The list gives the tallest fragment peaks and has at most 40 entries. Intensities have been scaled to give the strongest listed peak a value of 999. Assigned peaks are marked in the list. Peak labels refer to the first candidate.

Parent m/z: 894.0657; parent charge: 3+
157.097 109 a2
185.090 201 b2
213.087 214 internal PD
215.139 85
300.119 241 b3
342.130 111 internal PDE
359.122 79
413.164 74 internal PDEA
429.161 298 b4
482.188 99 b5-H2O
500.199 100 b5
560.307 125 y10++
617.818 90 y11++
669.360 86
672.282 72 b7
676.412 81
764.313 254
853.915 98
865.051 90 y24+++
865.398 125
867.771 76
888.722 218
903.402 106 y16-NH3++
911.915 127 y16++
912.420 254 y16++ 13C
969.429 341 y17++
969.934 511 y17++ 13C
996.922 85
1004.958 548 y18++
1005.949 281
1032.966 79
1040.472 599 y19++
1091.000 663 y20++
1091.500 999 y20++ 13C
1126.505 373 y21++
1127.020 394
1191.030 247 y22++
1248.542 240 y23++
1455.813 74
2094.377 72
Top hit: SPDEATAADQESEDDLSASRTSLER [0.90]
Theoretical neutral mass: 2679.1744 Da; Error: +0.3 ppm; Share of listed intensity explained: 77%; Measured neutral mass: 2679.175 Da

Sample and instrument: Organism: Homo sapiens. The sample: method: Q Exactive, LC-MS/MS. The peptides result from digestion with trypsin. Peptide fragmentation: HCD.